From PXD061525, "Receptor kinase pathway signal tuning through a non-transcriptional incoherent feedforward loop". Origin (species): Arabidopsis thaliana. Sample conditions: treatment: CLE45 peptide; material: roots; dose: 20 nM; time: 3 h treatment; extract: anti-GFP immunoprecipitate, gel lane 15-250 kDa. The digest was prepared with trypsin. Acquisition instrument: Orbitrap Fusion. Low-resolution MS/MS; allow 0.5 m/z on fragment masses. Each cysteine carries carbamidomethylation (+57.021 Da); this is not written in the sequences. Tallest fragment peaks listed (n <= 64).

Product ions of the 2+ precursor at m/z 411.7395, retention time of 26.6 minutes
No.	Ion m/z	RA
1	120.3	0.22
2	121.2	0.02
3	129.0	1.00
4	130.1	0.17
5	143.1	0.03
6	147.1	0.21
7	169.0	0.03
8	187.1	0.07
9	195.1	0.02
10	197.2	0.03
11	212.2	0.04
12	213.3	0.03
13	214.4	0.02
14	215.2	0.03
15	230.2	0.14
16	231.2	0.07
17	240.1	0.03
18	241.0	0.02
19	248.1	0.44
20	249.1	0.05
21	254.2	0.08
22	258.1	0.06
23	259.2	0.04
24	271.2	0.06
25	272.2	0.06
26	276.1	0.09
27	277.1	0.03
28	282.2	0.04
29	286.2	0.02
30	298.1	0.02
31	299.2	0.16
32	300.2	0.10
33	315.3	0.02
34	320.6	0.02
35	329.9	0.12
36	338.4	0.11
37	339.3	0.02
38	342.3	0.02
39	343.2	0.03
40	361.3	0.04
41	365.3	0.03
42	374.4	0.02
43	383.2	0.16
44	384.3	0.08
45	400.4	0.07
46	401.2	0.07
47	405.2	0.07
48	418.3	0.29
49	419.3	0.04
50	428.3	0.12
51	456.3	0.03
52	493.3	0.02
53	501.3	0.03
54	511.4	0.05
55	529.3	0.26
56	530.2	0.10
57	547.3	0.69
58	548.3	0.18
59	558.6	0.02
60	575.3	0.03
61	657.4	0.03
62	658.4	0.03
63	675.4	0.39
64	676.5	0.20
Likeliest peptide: FKEGITK - 99%
Modified residues: none; Formula: C38H63N9O11; Calculated mass: 821.4647 Da; Precursor error: -0.3 ppm; Explained intensity: 61%; Bond coverage: 6 of 6; Precursor neutral mass: 821.464 Da; Order not shown by the fragments: none
Fragment matches: y1-H2O at 129.0; y5 at 547.3; y2 or a2 at 248.1; y6 at 675.4; y4 at 418.3; y5-H2O at 529.3; y1 at 147.1; y5 13C at 548.3; y2-H2O at 230.2; y6^2 at 338.4; b2 at 276.1; b3 at 405.2; y4-NH3 at 401.2; b2-H2O at 258.1; y3 at 361.3; y4 13C at 419.3; b5 at 575.3; y6-H2O at 657.4